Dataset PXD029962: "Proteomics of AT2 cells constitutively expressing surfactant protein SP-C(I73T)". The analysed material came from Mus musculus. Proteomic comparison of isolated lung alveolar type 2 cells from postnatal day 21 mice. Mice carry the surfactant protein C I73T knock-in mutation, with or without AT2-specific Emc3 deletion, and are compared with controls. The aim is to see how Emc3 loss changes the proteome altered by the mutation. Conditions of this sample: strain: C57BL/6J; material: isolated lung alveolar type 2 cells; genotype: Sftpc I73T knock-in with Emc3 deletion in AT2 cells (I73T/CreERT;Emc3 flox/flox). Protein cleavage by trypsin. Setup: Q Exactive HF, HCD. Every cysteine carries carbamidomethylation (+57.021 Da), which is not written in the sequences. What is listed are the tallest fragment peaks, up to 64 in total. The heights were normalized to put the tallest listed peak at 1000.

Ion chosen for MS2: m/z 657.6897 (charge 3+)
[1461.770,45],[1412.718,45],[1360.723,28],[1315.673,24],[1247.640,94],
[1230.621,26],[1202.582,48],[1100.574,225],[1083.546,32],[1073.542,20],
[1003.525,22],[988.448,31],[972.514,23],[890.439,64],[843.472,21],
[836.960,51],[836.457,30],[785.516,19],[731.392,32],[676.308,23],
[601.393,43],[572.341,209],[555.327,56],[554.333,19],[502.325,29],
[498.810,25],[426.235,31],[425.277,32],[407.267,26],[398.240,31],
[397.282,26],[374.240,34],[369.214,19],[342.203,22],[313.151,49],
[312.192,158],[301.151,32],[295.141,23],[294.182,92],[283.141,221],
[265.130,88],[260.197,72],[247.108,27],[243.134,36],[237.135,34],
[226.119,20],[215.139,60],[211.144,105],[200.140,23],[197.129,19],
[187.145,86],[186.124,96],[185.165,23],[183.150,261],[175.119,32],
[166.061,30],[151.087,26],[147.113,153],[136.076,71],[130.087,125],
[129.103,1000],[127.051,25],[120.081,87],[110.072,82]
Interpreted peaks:
147.113 → y1
260.197 → y2
374.240 → y3
572.341 → y5
843.472 → y7
972.514 → y8
1100.574 → y9
1247.640 → y10
1360.723 → y11
1461.770 → y12
731.392 → y12++
836.457 → y14++
129.103 → y1-H2O
130.087 → y1-NH3
554.333 → y5-H2O
1083.546 → y9-NH3
1230.621 → y10-NH3
283.141 → b3-NH3
294.182 → internal PIT-H2O
295.141 → internal PTN-H2O
312.192 → internal PIT
313.151 → internal PTN
425.277 → internal PITI
426.235 → internal PTNI
120.081 → imm(F)
836.960 → y14++ M+1
Top candidate: NGKPITIFQERDPTNIK
Estimated confidence: 0.90
Elemental formula: C87H143N25O27; Error: -5.7 ppm; Backbone bonds with an ion: 11 of 16; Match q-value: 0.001; Neutral mass: 1970.047 Da